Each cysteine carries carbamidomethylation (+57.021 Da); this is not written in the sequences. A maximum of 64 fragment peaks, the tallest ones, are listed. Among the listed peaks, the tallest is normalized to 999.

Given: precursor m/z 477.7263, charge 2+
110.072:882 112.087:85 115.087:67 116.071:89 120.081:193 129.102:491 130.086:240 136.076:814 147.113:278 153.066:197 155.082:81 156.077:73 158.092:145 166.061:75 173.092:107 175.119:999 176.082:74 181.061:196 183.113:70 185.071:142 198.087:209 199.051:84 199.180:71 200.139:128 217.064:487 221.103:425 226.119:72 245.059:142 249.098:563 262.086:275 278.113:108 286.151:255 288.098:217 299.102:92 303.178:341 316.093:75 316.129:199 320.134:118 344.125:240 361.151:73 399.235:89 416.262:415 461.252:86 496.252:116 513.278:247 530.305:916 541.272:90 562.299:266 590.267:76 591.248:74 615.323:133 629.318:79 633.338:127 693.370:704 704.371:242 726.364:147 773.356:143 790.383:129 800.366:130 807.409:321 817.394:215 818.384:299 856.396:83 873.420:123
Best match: M[Oxidation]NYNLQR [0.99]
PTMs: oxidation on M1; Elemental formula: C39H63N13O13S; Monoisotopic mass: 953.4389 Da; Precursor error: -0.9 ppm; Share of listed intensity explained: 42%; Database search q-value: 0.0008; Observed mass: 953.438 Da; Residues the ladder does not order: none
Identified fragments:
112.087 → Imm-R-NH3
136.076 → Imm-Y
158.092 → y1-NH3
175.119 → y1
198.087 → b2-CH4SO
245.059 → b2-NH3
262.086 → b2
286.151 → y2-NH3
303.178 → y2
361.151 → b3-CH4SO
399.235 → y3-NH3
416.262 → y3
513.278 → y4-NH3
530.305 → y4
693.370 → y5
790.383 → y6-NH3
807.409 → y6

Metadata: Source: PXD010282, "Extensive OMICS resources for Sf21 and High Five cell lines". Species listed for the study: Spodoptera frugiperda and Trichoplusia ni. The sample: strain: Sf21; material: cells; extract: tryptic peptides, high pH reversed-phase prefractionated; method: MaxQuant Andromeda peak list, HCD FTMS. Proteolysis: trypsin. Fragment peaks have been charge-reduced to 1+ wherever their charge could be determined.